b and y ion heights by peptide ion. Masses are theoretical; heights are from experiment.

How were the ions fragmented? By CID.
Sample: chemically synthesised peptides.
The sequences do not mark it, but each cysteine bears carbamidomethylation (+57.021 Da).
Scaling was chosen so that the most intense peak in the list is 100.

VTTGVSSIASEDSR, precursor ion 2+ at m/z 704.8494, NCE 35
(201.123 1) b2 | (262.151 12) y2 | (302.171 1) b3 | (359.193 6) b4 | (377.178 8) y3 |
(389.190 1) y7^2+ | (458.261 17) b5 | (476.223 1) y9^2+ | (506.221 14) y4 | (525.757 1) y10^2+ |
(545.293 7) b6 | (554.267 1) y11^2+ | (593.253 61) y5 | (604.791 36) y12^2+ | (632.325 4) b7 |
(655.315 5) y13^2+ | (664.290 91) y6 | (745.409 13) b8 | (777.374 23) y7 | (816.446 12) b9 |
(864.406 31) y8 | (903.478 3) b10 | (951.438 100) y9 | (1032.521 3) b11 | (1050.506 8) y10 |
(1107.528 12) y11 | (1147.548 7) b12 | (1208.575 10) y12 | (1234.580 1) b13 | (1309.623 1) y13

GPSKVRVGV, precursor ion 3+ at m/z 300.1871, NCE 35
(118.086 2) y1 | (155.081 7) b2 | (175.108 2) y2 | (185.608 1) b4^2+ | (215.642 1) y4^2+ |
(235.142 1) b5^2+ | (242.114 1) b3 | (265.176 1) y5^2+ | (274.176 2) y3 | (313.193 7) b6^2+ |
(329.224 1) y6^2+ | (362.727 5) b7^2+ | (370.208 1) b4 | (372.740 100) y7^2+ | (391.238 20) b8^2+ |
(421.266 7) y8^2+ | (430.277 2) y4 | (469.277 1) b5 | (529.346 3) y5 | (625.378 1) b6 |
(657.441 1) y6 | (744.473 1) y7

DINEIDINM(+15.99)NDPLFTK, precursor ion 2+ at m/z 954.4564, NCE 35
(343.161 3) b3 | (395.229 17) y3 | (472.204 31) b4 | (491.239 2) y8^2+ | (508.313 1) y4 |
(548.261 1) y9^2+ | (585.288 22) b5 | (604.803 1) y10^2+ | (605.366 53) y5 | (662.316 1) y11^2+ |
(700.315 18) b6 | (718.858 6) y12^2+ | (720.393 12) y6 | (783.379 2) y13^2+ | (813.399 39) b7 |
(834.436 14) y7 | (840.401 20) y14^2+ | (896.943 1) y15^2+ | (927.442 5) b8 | (981.471 17) y8 |
(1074.477 9) b9 | (1095.514 100) y9 | (1188.520 6) b10 | (1208.598 24) y10 | (1303.547 27) b11 |
(1323.625 93) y11 | (1400.600 1) b12 | (1436.709 16) y12 | (1513.684 16) b13 | (1565.752 3) y13 |
(1660.752 22) b14 | (1679.795 1) y14 | (1761.800 7) b15

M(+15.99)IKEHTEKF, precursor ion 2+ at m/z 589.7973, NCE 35
(261.127 3) b2 | (294.181 10) y2 | (328.165 1) b5^2+ | (389.222 2) b3 | (395.690 4) y6^2+ |
(423.224 3) y3 | (443.210 9) b7^2+ | (507.258 100) b8^2+ | (516.280 17) y8^2+ | (518.264 9) b4 |
(524.271 5) y4 | (655.323 10) b5 | (661.330 5) y5 | (756.371 5) b6 | (790.373 8) y6 |
(885.413 19) b7 | (918.468 6) y7 | (1031.552 1) y8

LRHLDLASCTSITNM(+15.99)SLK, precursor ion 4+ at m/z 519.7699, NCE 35
(147.113 1) y1 | (204.129 1) b3^2+ | (212.459 1) b5^3+ | (247.636 1) y4^2+ | (250.154 1) b6^3+ |
(260.197 2) y2 | (270.192 1) b2 | (273.833 1) b7^3+ | (304.657 2) y5^2+ | (318.185 7) b5^2+ |
(347.229 5) y3 | (355.181 34) y6^2+ | (356.187 5) b9^3+ | (374.727 8) b6^2+ | (389.869 8) b10^3+ |
(407.251 38) b3 | (410.245 10) b7^2+ | (411.723 27) y7^2+ | (418.880 14) b11^3+ | (453.761 6) b8^2+ |
(455.239 13) y8^2+ | (456.575 22) b12^3+ | (490.257 52) b13^3+ | (494.264 7) y4 | (505.763 4) y9^2+ |
(528.272 2) b14^3+ | (533.777 10) b9^2+ | (577.284 11) b15^3+ | (584.301 22) b10^2+ | (585.778 5) y10^2+ |
(602.962 1) y16^3+ | (606.294 6) b16^3+ | (608.307 26) y5 | (627.817 65) b11^2+ | (629.294 18) y11^2+ |
(635.362 6) b5 | (643.989 11) b17^3+ | (664.813 3) y12^2+ | (684.359 25) b12^2+ | (709.355 100) y6 |
(721.355 1) y13^2+ | (734.882 2) b13^2+ | (748.446 1) b6 | (791.904 1) b14^2+ | (819.484 2) b7 |
(822.439 28) y7 | (835.410 1) y15^2+ | (865.422 1) b15^2+ | (906.516 1) b8 | (908.938 1) b16^2+ |
(909.471 12) y8 | (981.990 1) y17^2+ | (1010.519 1) y9 | (1468.758 1) b13

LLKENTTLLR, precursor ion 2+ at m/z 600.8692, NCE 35
(175.119 1) y1 | (227.175 3) b2 | (288.203 2) y2 | (302.195 1) y5^2+ | (350.205 1) b6^2+ |
(355.270 7) b3 | (359.216 1) y6^2+ | (400.729 1) b7^2+ | (401.287 3) y3 | (423.738 1) y7^2+ |
(457.271 1) b8^2+ | (484.313 11) b4 | (487.785 100) y8^2+ | (502.335 4) y4 | (544.327 24) y9^2+ |
(603.382 1) y5 | (699.404 3) b6 | (717.425 20) y6 | (800.451 3) b7 | (846.468 58) y7 |
(913.535 3) b8 | (974.563 19) y8 | (1026.619 3) b9 | (1087.647 1) y9

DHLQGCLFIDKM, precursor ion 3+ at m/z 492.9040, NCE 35
(150.058 8) y1 | (197.094 1) y3^2+ | (253.636 4) y4^2+ | (276.132 2) b5^2+ | (278.153 4) y2 |
(327.170 30) y5^2+ | (356.148 8) b6^2+ | (366.177 2) b3 | (383.712 12) y6^2+ | (393.180 20) y3 |
(412.690 35) b7^2+ | (463.727 13) y7^2+ | (486.224 15) b8^2+ | (494.236 1) b4 | (506.264 46) y4 |
(542.766 20) b9^2+ | (551.257 4) b5 | (556.267 2) y9^2+ | (600.279 9) b10^2+ | (612.809 6) y10^2+ |
(653.333 43) y5 | (664.327 100) b11^2+ | (681.339 2) y11^2+ | (711.288 17) b6 | (766.417 7) y6 |
(824.372 20) b7 | (926.447 1) y7 | (971.440 5) b8 | (983.469 1) y8 | (1084.524 3) b9 |
(1199.551 3) b10